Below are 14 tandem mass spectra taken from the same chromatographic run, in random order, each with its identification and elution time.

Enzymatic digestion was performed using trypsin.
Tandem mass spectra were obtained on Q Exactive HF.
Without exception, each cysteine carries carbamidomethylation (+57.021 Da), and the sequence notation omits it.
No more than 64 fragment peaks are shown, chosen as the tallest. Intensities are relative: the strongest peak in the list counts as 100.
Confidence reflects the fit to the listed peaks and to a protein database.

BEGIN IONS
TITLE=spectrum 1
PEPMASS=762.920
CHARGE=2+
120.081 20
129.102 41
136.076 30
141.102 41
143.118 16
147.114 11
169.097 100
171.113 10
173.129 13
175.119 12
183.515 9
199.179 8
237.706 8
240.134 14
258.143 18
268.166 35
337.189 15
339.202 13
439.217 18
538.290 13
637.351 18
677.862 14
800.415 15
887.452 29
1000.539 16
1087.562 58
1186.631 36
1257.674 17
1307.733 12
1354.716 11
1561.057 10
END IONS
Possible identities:
1) VAPAVSISYVVYEK | high
Identified fragments: 169.097 AP internal, 1087.562 y9, 129.102 y1-H2O, 141.102 AP-CO internal, 1186.631 y10, 268.166 b3, 136.076 imm(Y), 887.452 y7, 637.351 y5, 439.217 y3, 258.143 y2-H2O, 1257.674 y11, 143.118 a2, 1000.539 y8, 800.415 y6, 677.862 y12 2+, 240.134 APA internal, 538.290 y4, 339.202 b4, 147.114 y1, 1354.716 y12, 171.113 b2
RT: 76.6 min

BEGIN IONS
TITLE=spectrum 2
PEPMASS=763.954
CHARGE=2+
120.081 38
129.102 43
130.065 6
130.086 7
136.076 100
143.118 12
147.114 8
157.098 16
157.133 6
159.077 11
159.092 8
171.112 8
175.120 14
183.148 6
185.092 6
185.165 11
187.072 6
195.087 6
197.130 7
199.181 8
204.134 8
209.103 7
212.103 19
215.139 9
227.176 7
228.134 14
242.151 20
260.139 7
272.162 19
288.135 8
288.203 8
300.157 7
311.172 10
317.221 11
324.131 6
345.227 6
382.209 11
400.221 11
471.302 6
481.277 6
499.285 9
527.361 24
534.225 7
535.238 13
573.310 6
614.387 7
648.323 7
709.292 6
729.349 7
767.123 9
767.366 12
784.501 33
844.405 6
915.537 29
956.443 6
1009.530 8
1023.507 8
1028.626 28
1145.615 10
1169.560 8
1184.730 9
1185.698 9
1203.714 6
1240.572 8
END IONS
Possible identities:
1) SALAGVIMGLSPILGK | high
Identified fragments: 129.102 y1-H2O, 784.501 y8, 915.537 y9, 1028.626 y10, 527.361 y5, 242.151 LAG internal, 272.162 b3, 228.134 AGV internal, 317.221 y3, 400.221 b5, 159.077 b2, 382.209 b5-H2O, 1184.730 y12, 499.285 b6, 147.114 y1, 204.134 y2, 130.086 y1-NH3, 614.387 y6, 481.277 b6-H2O
RT: 120.6 min

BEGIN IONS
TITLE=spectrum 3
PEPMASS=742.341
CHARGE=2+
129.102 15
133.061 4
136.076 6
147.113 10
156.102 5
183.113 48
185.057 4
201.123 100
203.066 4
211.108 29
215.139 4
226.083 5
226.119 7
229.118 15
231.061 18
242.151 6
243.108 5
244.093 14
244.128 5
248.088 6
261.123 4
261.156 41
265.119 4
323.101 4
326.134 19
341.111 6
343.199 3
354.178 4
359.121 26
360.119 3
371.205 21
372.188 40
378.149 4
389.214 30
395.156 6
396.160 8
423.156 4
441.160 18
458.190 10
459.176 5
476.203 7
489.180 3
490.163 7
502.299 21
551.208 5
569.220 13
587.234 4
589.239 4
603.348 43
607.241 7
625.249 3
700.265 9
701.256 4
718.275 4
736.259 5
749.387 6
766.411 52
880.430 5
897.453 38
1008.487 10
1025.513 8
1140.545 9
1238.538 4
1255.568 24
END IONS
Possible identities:
1) EVDDQMYTIQNK | high
Identified fragments: 201.123 a2, 766.411 y6, 603.348 y5, 261.156 y2, 372.188 y3-NH3, 897.453 y7, 389.214 y3, 211.108 b2-H2O, 359.121 DDQ internal, 1255.568 y10, 371.205 y3-H2O, 502.299 y4, 326.134 b3-H2O, 231.061 DD internal, 441.160 b4-H2O, 129.102 y1-H2O, 229.118 b2, 244.093 DQ internal, 569.220 b5-H2O, 1008.487 y8-NH3, 147.113 y1, 458.190 VDDQ internal, 700.265 b6-H2O, 1140.545 y9, 1025.513 y8, 396.160 MYT internal, 490.163 DDQM internal, 749.387 y6-NH3, 136.076 imm(Y), 242.151 IQ internal, 459.176 b4, 244.128 y2-NH3, 880.430 y7-NH3, 243.108 QN internal, 265.119 YT internal, 1238.538 y10-NH3, 203.066 DD-CO internal, 718.275 b6, 587.234 b5, 215.139 TI internal, 701.256 b6-NH3, 378.149 MYT-H2O internal, 343.199 TIQ internal
RT: 42.1 min

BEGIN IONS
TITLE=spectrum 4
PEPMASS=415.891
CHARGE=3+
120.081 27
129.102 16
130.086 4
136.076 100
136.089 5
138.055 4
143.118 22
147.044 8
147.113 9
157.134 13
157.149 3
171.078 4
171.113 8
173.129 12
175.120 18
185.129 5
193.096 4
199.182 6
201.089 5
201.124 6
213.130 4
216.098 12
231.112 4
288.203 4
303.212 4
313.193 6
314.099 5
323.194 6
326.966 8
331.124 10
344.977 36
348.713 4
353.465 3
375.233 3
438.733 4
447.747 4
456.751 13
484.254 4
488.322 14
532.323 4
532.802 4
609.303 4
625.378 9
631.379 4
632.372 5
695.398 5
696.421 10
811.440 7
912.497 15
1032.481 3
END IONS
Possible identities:
1) YGITDAHTVLR | high
Identified fragments: 136.076 imm(Y), 143.118 GI-CO internal, 175.120 y1, 912.497 y8, 488.322 y4, 456.751 y8 2+, 173.129 TV-CO internal, 696.421 y6, 625.378 y5, 171.113 GI internal, 811.440 y7, 313.193 y5 2+, 201.124 TV internal, 532.802 y10-H2O 2+, 288.203 y2, 348.713 y6 2+, 447.747 y8-H2O 2+, 193.096 a2
RT: 41.0 min

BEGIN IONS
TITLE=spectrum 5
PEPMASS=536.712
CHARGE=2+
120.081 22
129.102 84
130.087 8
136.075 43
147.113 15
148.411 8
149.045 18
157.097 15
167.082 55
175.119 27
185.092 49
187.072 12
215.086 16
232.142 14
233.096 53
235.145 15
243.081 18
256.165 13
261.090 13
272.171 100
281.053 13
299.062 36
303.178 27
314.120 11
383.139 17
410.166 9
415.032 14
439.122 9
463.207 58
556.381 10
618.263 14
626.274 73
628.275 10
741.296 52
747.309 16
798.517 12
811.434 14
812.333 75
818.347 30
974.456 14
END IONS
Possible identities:
1) EMADYCAGR | high
Identified fragments: 812.333 y7, 626.274 y5, 463.207 y4, 233.096 a2, 741.296 y6, 136.075 imm(Y), 175.119 y1, 303.178 y3, 243.081 b2-H2O, 232.142 y2, 261.090 b2, 187.072 AD internal, 314.120 b3-H2O
RT: 16.5 min

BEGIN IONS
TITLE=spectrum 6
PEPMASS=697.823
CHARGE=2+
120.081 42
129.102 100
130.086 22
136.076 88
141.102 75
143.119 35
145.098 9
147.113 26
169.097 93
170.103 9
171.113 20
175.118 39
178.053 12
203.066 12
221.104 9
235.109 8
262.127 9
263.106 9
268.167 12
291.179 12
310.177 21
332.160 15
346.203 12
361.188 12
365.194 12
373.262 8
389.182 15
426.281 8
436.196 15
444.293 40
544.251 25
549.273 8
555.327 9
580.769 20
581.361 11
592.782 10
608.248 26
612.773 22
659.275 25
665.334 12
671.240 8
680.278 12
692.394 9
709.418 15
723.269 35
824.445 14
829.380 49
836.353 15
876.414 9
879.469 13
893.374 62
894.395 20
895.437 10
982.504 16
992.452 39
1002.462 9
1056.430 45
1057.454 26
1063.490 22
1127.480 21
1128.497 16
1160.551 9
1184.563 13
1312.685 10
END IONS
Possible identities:
1) GIPAYGLDGDNM(+15.99)R | high
Identified fragments: 136.076 imm(Y), 893.374 y8, 829.380 y8-CH4SO, 1056.430 y9, 175.118 y1, 723.269 y6, 143.119 a2, 608.248 y5, 659.275 y6-CH4SO, 612.773 y11 2+, 1127.480 y10, 580.769 y11-CH4SO 2+, 171.113 b2, 332.160 PAY internal, 436.196 y3, 389.182 PAYG internal, 836.353 y7, 268.167 b3
RT: 47.7 min

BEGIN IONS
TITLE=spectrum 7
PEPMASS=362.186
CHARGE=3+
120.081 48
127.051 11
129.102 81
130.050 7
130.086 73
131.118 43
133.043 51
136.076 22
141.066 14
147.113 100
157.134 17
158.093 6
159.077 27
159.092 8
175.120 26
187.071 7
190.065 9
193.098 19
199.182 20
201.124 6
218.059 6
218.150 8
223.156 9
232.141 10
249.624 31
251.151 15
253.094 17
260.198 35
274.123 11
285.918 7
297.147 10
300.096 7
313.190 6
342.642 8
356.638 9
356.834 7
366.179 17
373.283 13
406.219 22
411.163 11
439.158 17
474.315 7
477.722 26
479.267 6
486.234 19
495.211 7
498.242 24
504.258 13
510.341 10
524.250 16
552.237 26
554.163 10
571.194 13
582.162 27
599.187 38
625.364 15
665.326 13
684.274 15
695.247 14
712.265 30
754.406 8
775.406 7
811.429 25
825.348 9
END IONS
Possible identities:
1) LCGEDHIIK | high
Identified fragments: 147.113 y1, 129.102 y1-H2O, 130.086 y1-NH3, 133.043 imm(C(cam)), 260.198 y2, 712.265 b6, 477.722 y8-NH3 2+, 811.429 y7, 406.219 y7 2+, 486.234 y8 2+, 439.158 GEDH internal, 366.179 DHI internal, 684.274 a6, 625.364 y5, 373.283 y3, 274.123 b2, 510.341 y4, 356.638 b6 2+, 825.348 b7, 754.406 y6, 313.190 y5 2+
RT: 17.1 min

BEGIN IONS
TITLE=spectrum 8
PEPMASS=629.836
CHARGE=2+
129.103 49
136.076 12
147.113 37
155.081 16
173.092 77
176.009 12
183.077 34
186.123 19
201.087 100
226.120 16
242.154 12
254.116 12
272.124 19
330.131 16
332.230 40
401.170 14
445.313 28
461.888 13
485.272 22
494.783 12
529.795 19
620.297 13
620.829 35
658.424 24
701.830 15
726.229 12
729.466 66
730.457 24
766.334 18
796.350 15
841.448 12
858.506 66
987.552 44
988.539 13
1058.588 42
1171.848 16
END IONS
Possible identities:
1) EAAEEANVIGKK | high
Identified fragments: 201.087 b2, 173.092 a2, 729.466 y7, 858.506 y8, 129.103 y1-H2O, 987.552 y9, 1058.588 y10, 332.230 y3, 147.113 y1, 620.829 precursor-H2O 2+, 183.077 b2-H2O, 445.313 y4, 658.424 y6, 485.272 y9-H2O 2+, 529.795 y10 2+, 272.124 b3, 186.123 GK internal, 330.131 AEE internal, 796.350 b8-H2O, 401.170 b4, 254.116 b3-H2O
RT: 11.3 min

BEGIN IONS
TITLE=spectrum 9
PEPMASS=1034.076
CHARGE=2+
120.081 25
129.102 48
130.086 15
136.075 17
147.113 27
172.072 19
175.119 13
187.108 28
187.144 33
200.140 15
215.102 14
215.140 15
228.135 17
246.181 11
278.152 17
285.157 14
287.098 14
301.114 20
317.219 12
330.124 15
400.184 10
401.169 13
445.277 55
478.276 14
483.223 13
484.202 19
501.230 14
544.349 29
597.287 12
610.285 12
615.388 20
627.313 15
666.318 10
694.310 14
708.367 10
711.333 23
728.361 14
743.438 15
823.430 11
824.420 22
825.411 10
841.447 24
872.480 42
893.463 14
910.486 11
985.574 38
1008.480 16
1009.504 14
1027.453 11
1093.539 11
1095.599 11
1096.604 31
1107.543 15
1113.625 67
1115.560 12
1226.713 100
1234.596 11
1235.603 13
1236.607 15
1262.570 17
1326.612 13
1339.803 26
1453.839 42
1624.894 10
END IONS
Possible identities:
1) TLDNGLNIIQLEQAVGAAVK | high
Identified fragments: 1226.713 y12, 1113.625 y11, 445.277 y5, 129.102 y1-H2O, 1453.839 y14, 872.480 y9, 985.574 y10, 187.144 a2, 1096.604 y11-NH3, 544.349 y6, 147.113 y1, 1339.803 y13, 841.447 b8, 711.333 b7-NH3, 824.420 b8-NH3, 615.388 y7, 484.202 b5-NH3, 172.072 NG internal, 228.135 LN internal, 200.140 LN-CO internal, 215.140 b2, 130.086 y1-NH3, 743.438 y8, 728.361 b7, 285.157 NGL internal, 287.098 DNG internal, 501.230 b5, 483.223 b5-H2O, 597.287 b6-NH3, 317.219 y3, 246.181 y2, 823.430 b8-H2O, 1095.599 y11-H2O, 400.184 LDNG internal
RT: 121.4 min

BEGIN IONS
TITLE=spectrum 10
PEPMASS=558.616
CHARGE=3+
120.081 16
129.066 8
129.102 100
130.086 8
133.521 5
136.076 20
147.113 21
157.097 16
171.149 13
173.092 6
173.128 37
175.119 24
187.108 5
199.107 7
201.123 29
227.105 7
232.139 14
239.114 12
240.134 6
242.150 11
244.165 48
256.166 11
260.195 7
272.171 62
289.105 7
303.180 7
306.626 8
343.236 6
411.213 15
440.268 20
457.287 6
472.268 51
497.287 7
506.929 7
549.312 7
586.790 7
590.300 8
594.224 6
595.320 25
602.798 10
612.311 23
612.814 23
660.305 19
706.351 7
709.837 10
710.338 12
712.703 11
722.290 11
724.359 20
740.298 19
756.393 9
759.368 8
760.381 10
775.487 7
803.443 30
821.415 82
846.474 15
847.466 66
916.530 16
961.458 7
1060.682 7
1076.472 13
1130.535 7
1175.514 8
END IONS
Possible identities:
1) GVVVDKDFSHSQMPK | high
Identified fragments: 129.102 a2, 244.165 y2, 147.113 y1, 660.305 y11 2+, 120.081 imm(F), 157.097 b2, 1076.472 y9, 710.338 y6-NH3, 256.166 b3, 602.798 y10 2+, 709.837 y12 2+, 130.086 y1-NH3, 759.368 y13 2+, 590.300 y5, 961.458 y8
RT: 28.5 min

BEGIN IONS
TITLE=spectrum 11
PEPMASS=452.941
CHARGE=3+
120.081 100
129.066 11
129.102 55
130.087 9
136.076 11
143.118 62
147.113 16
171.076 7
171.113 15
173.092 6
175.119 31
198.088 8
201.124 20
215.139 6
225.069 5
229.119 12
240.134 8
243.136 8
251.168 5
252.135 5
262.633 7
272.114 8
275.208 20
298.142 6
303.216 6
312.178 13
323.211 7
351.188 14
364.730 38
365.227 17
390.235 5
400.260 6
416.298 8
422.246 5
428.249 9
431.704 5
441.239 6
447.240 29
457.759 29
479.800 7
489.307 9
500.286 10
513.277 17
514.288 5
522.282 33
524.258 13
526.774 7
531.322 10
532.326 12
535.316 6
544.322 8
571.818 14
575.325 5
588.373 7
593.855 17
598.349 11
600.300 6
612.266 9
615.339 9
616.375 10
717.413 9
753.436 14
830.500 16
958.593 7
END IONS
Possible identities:
1) GLVEKLEVVDKK | high
Identified fragments: 143.118 a2, 129.102 y1-H2O, 275.208 y2, 593.855 y10 2+, 830.500 y7, 147.113 y1, 171.113 b2, 489.307 y4, 717.413 y6, 130.087 y1-NH3, 544.322 y9 2+, 958.593 y8, 479.800 y8 2+, 588.373 y5, 535.316 y9-H2O 2+, 390.235 y3
RT: 37.1 min

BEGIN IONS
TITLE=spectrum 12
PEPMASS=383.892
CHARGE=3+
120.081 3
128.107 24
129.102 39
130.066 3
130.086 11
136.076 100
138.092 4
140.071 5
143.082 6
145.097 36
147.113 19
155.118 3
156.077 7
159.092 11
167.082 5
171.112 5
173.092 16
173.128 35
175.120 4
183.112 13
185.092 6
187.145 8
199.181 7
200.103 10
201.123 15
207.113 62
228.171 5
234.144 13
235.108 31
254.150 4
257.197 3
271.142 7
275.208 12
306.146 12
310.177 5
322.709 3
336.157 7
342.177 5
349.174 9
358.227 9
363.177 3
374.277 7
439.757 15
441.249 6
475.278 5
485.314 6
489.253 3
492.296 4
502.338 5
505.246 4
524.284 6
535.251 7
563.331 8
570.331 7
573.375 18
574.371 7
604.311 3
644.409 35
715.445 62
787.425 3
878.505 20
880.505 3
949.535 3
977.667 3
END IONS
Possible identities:
1) VTAYAAAQVKK | high
Identified fragments: 136.076 imm(Y), 207.113 AY-CO internal, 715.445 y7, 129.102 y1-H2O, 145.097 TA-CO internal, 644.409 y6, 173.128 a2, 235.108 AY internal, 878.505 y8, 147.113 y1, 573.375 y5, 173.092 TA internal, 201.123 b2, 439.757 y8 2+, 183.112 b2-H2O, 275.208 y2, 306.146 AYA internal, 130.086 y1-NH3, 200.103 AQ internal, 358.227 y7 2+, 271.142 AAQ internal, 374.277 y3, 336.157 TAY internal, 143.082 AA internal, 485.314 y4-NH3, 502.338 y4, 228.171 VK internal, 475.278 y9 2+, 342.177 AAAQ internal, 254.150 b3-H2O, 257.197 y2-H2O, 322.709 y6 2+
RT: 10.3 min

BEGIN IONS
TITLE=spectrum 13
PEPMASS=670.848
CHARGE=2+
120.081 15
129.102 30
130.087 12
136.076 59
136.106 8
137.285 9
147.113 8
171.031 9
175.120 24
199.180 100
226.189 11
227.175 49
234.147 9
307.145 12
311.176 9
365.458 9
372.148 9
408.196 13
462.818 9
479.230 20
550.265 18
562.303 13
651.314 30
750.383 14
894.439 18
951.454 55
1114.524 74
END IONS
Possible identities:
1) IIYGGSVTAATCK | high
Identified fragments: 199.180 a2, 1114.524 y11, 136.076 imm(Y), 951.454 y10, 227.175 b2, 651.314 y6, 129.102 y1-H2O, 479.230 y4, 550.265 y5, 894.439 y9, 750.383 y7, 408.196 y3, 307.145 y2, 130.087 y1-NH3, 147.113 y1
RT: 37.1 min

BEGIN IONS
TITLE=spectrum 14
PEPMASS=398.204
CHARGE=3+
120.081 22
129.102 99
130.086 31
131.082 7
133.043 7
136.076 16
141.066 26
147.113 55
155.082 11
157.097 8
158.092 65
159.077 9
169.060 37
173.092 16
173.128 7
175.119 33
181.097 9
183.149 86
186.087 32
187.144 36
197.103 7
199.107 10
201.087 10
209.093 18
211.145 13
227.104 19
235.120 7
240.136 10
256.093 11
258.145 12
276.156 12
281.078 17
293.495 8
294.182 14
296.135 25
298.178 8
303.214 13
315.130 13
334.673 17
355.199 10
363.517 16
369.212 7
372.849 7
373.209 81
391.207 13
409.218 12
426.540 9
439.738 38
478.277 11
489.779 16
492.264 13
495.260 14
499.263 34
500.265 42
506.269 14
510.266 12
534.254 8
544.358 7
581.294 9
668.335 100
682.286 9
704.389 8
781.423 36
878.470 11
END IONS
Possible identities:
1) NAEPISAHPEK | high
Identified fragments: 668.335 y6, 129.102 y1-H2O, 183.149 PI-CO internal, 373.209 y3, 158.092 a2, 147.113 y1, 439.738 y8 2+, 169.060 b2-NH3, 781.423 y7, 186.087 b2, 130.086 y1-NH3, 141.066 SA-H2O internal, 296.135 SAH internal, 227.104 EP internal, 209.093 EP-H2O internal, 334.673 y6 2+, 173.092 AE-CO internal, 495.260 y9-H2O 2+, 506.269 PISAH internal, 315.130 b3, 492.264 y4-H2O, 391.207 y7 2+, 211.145 PI internal, 409.218 ISAH internal, 258.145 y2-H2O, 276.156 y2, 510.266 y4, 878.470 y8, 355.199 y3-H2O, 201.087 AE internal, 199.107 EP-CO internal, 159.077 SA internal, 293.495 y8 3+, 298.178 PIS internal, 131.082 SA-CO internal, 235.120 HP internal, 369.212 PISA internal
RT: 6.8 min